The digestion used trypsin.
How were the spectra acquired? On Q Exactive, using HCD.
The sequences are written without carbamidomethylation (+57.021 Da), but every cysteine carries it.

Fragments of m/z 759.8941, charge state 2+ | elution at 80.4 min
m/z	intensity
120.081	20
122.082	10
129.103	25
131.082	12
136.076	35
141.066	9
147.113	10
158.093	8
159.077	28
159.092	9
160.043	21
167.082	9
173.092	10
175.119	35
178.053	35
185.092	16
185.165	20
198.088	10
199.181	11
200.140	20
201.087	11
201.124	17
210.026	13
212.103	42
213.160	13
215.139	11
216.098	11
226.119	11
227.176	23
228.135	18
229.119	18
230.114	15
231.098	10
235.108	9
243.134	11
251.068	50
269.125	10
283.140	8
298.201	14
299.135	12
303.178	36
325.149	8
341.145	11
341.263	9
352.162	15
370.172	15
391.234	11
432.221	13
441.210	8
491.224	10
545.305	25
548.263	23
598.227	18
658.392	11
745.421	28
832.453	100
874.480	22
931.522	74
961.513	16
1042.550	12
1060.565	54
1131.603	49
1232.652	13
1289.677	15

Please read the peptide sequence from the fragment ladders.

With a charge of 2+, the precursor at m/z 759.8941 amounts to 1517.774 Da as a neutral molecule.

In the y series, reading runs from the C-terminus and begins at water plus a proton (19.018):
y1 175.119: +156.101 = R
y2 303.178: +128.059 = Q
y3 432.221: +129.043 = E
y4 545.305: +113.084 = L/I
y5 658.392: +113.087 = L/I
y6 745.421: +87.029 = S
y7 832.453: +87.032 = S
y8 931.522: +99.069 = V
y9 1060.565: +129.043 = E
y10 1131.603: +71.038 = A
y11 1232.652: +101.049 = T
y12 1289.677: +57.025 = G
The whole peptide (MH+) lies 229.10 above the last y ion, matching tentatively Q + T, order unknown

With a proton (1.007) as the starting point, the b ladder from the N-terminus reads:
b2 159.077: +158.070 = tentatively A + S, or G + T, order unknown
b3 230.114: +71.037 = A

That gives <158.070>AGTAEVSSLLEQR; these steps do not settle the rest. L stands for leucine or isoleucine, which have the same mass.

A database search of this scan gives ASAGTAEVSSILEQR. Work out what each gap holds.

Gap 158.070 -> AS (158.069)
The peptide's calculated mass is 1517.769 Da.

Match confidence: 0.99
Fragment matches:
ion	m/z
a2	131.082
b2-H2O	141.066
y1-NH3	158.093
b2	159.077
internal TA	173.092
y1	175.119
internal SAG-H2O	198.088
internal IL-CO	199.181
internal AE	201.087
internal SI	201.124
b3-H2O	212.103
internal LE-CO	215.139
internal SAG	216.098
internal IL	227.176
internal EV	229.119
b3	230.114
internal LE	243.134
b4-H2O	269.125
y2	303.178
b5-H2O	370.172
y3	432.221
b6-H2O	441.210
y4	545.305
y5	658.392
y6	745.421
y7	832.453
y8	931.522
y9-H2O	1042.550
y9	1060.565
y10	1131.603
y11	1232.652
y12	1289.677